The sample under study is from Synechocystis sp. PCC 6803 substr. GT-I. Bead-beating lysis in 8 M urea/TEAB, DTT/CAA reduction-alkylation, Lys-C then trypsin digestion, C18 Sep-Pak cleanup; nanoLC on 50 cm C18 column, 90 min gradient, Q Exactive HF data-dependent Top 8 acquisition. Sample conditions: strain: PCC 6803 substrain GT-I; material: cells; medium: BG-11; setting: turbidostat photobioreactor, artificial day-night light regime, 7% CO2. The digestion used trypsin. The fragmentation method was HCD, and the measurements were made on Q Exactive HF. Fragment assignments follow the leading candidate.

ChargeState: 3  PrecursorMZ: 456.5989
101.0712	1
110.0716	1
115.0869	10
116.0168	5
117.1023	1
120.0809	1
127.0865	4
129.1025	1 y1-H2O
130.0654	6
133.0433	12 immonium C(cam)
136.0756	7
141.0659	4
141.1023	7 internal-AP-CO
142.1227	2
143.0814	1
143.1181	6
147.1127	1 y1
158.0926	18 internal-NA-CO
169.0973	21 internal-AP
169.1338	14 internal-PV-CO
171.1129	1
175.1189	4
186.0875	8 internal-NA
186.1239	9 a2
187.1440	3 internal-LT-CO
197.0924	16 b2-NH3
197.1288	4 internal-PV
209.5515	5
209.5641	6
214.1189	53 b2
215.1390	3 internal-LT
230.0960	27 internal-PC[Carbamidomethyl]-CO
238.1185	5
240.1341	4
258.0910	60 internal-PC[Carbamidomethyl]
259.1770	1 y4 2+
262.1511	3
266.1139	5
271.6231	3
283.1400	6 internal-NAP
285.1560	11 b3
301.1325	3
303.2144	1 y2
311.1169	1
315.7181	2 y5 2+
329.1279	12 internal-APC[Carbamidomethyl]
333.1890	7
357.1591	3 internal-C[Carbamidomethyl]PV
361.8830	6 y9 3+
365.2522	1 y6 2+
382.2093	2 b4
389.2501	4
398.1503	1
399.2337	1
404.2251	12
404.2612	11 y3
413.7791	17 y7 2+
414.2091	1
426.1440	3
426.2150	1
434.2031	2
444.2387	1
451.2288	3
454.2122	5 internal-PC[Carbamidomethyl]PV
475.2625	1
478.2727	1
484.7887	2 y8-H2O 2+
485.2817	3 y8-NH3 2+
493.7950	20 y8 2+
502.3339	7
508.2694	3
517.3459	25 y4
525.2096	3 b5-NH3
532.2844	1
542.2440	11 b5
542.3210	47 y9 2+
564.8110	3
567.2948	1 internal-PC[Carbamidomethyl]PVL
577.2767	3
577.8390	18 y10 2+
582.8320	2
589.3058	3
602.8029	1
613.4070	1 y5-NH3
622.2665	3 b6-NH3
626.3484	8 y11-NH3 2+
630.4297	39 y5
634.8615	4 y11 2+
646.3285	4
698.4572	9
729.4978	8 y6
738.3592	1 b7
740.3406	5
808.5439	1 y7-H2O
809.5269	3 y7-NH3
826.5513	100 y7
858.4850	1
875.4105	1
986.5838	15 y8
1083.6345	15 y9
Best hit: VNAPC[Carbamidomethyl]PVLLTRK, probability 0.99
Monoisotopic mass: 1366.7755 Da | Bond coverage: 11 of 11 | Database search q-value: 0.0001 | Taxon: Synechocystis sp. | Observed mass: 1366.775 Da